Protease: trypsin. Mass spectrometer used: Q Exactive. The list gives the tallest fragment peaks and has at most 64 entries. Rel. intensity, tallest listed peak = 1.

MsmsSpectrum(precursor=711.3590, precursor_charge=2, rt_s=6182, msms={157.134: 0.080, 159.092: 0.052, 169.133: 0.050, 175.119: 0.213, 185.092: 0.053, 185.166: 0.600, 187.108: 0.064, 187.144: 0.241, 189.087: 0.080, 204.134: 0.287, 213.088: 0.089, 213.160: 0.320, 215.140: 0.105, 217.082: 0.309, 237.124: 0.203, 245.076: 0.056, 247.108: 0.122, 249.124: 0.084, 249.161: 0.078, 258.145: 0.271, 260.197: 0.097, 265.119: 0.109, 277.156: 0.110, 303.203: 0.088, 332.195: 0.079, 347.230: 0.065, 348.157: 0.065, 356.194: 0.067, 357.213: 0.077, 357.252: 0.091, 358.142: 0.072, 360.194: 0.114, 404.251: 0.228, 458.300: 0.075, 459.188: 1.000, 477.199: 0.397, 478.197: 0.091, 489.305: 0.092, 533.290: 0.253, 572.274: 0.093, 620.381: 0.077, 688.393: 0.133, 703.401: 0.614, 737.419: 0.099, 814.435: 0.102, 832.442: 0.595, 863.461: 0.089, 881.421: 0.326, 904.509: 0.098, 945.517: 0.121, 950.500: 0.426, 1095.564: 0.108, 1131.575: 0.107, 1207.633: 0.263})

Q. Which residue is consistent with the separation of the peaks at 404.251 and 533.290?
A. That is a gap of 129.039, so it matches glutamate (E) (residue mass 129.043).

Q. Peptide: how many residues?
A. 13 residues long.

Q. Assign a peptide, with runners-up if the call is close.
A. {"[Gln->pyro-Glu]-QTYTLEGIEGSLK": 0.99}

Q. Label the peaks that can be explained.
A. {"185.092": "a2", "213.088": "b2", "258.145": "int GSL", "260.197": "y2", "347.230": "y3", "348.157": "a3", "358.142": "b3-H2O", "404.251": "y4", "459.188": "b4-H2O", "477.199": "b4", "533.290": "y5", "572.274": "b5-H2O", "703.401": "y7", "814.435": "y8-H2O", "832.442": "y8"}